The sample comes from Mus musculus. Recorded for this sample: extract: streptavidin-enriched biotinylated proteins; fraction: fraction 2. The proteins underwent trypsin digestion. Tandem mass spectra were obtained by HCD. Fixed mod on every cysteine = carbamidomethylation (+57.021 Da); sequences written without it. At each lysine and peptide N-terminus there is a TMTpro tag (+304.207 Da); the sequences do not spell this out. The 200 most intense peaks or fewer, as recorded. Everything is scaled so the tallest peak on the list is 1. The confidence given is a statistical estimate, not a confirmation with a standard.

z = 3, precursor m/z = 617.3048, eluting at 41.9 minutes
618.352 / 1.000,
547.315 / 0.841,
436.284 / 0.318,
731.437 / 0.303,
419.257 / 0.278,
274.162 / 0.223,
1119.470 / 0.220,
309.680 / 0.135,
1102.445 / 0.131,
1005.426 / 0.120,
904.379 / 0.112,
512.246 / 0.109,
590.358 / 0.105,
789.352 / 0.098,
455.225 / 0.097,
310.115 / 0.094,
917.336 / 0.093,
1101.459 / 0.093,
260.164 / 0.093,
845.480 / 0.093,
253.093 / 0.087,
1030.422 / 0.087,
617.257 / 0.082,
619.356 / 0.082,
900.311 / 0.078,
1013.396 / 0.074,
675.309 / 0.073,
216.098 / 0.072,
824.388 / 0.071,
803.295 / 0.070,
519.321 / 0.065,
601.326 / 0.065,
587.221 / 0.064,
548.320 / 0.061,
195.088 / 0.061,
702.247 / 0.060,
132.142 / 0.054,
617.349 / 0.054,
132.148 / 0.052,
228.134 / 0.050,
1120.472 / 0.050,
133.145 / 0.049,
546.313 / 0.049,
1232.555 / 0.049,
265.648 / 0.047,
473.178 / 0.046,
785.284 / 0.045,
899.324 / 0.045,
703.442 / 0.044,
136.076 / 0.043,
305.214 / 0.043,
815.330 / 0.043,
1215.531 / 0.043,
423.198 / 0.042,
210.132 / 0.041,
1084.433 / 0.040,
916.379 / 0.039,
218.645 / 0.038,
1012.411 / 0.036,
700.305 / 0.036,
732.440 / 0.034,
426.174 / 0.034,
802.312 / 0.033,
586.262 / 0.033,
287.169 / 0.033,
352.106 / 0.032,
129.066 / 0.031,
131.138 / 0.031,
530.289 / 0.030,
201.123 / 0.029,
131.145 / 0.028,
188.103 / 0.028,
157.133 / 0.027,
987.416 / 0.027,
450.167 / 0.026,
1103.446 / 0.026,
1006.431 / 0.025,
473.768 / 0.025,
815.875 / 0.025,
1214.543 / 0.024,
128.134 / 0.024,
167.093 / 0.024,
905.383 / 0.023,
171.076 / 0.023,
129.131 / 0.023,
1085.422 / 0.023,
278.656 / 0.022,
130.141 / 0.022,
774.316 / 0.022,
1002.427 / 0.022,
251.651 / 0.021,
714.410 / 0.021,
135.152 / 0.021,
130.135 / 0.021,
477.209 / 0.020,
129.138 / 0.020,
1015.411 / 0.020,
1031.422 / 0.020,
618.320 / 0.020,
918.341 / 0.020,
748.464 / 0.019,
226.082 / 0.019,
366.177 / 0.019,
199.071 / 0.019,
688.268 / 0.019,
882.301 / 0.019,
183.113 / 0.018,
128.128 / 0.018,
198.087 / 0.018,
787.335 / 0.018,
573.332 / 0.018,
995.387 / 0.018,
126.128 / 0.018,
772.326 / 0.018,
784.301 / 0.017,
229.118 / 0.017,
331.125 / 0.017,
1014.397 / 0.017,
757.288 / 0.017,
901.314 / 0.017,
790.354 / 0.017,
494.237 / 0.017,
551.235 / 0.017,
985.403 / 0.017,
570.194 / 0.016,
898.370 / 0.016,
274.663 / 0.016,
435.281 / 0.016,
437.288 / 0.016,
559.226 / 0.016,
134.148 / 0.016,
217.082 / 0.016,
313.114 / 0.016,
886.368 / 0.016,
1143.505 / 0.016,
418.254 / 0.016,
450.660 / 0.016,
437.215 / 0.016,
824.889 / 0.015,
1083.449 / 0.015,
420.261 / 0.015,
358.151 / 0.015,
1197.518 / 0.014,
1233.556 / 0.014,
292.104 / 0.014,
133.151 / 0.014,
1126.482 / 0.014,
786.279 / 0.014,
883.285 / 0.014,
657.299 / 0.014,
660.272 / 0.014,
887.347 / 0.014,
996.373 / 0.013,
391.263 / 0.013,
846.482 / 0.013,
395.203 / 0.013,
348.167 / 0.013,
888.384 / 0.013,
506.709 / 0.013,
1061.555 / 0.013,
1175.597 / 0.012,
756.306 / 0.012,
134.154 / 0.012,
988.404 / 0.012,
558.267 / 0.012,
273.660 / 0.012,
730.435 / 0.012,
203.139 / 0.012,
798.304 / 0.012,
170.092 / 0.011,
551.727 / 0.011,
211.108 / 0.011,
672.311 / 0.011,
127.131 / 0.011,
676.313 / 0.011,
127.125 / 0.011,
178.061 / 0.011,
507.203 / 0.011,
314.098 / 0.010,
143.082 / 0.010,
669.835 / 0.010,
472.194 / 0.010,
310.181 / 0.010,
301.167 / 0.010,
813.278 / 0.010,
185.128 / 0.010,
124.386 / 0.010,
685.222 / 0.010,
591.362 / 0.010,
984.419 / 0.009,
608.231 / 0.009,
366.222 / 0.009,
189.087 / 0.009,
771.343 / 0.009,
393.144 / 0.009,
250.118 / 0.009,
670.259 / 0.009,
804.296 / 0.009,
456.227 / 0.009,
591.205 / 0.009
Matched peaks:
* 203.139 = y2 +LA
* 455.225 = y4 +HD
* 512.246 = y5 +G
* 675.309 = y6 +Y
* 789.352 = y7 +N
* 904.379 = y8 +D
* 1005.426 = y9 +T
* 1119.470 = y10 +N
* 1232.555 = y11 +L
* 419.257 = b1 +N
* 547.315 = b2 +Q
* 731.437 = b4 +AL
* 845.480 = b5 +N
* 1061.555 = b7 +TD
* 1175.597 = b8 +N
* 824.388 = b12 2+
* 185.128 = y2-H2O
* 437.215 = y4-H2O
* 494.237 = y5-H2O
* 657.299 = y6-H2O
* 771.343 = y7-H2O
* 772.326 = y7-NH3
* 886.368 = y8-H2O
* 887.347 = y8-NH3
* 987.416 = y9-H2O
* 988.404 = y9-NH3
* 1101.459 = y10-H2O
* 1102.445 = y10-NH3
* 551.235 = y10-H2O 2+
* 551.727 = y10-NH3 2+
* 1214.543 = y11-H2O
* 1215.531 = y11-NH3
* 530.289 = b2-NH3
* 601.326 = b3-NH3
* 714.410 = b4-NH3
* 815.875 = b12-NH3 2+
* 391.263 = a1
* 519.321 = a2
* 590.358 = a3
* 703.442 = a4
* 167.093 = int. GH-CO
* 188.103 = int. NT-CO
* 189.087 = int. TD-CO
* 195.088 = int. GH
* 198.087 = int. NT-H2O
* 199.071 = int. TD-H2O
* 201.123 = int. DL-CO
* 216.098 = int. NT
* 217.082 = int. TD
* 228.134 = int. LN
* 229.118 = int. DL
* 253.093 = int. HD
* 310.115 = int. GHD
* 313.114 = int. NTD-H2O
* 331.125 = int. NTD
* 358.151 = int. YGH
* 366.177 = int. HDL
* 423.198 = int. GHDL
* 472.194 = int. NYGH
* 473.178 = int. YGHD
* 136.076 = immonium Y
* 305.214 = cleaved tag
* 126.128 = reporter
* 127.125 = reporter
* 127.131 = reporter
* 128.128 = reporter
* 128.134 = reporter
* 129.131 = reporter
* 129.138 = reporter
* 130.135 = reporter
* 130.141 = reporter
* 131.138 = reporter
* 131.145 = reporter
* 132.142 = reporter
* 132.148 = reporter
* 133.145 = reporter
* 133.151 = reporter
* 134.148 = reporter
* 134.154 = reporter
* 135.152 = reporter
* 420.261 = b1 iso1
* 456.227 = y4 iso1
* 548.320 = b2 iso1
* 591.362 = a3 iso1
* 676.313 = y6 iso1
* 732.440 = b4 iso1
* 790.354 = y7 iso1
* 824.889 = b12 2+ iso1
* 846.482 = b5 iso1
* 905.383 = y8 iso1
* 1006.431 = y9 iso1
* 1103.446 = y10-NH3 iso1
* 1120.472 = y10 iso1
* 1233.556 = y11 iso1
Leading candidate: NQALNTDNYGHDLA
Confidence: 99%
Next best: none close
Theoretical neutral mass: 1848.8927 Da; Matched intensity: 53%; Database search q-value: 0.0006; From protein: Spectrin alpha chain, non-erythrocytic 1 (Sptan1, P16546); Protein positions: 1253-1266; Taxon: Mus musculus; Observed mass: 1848.893 Da; Order taken from the database: H11-D12, L13-A14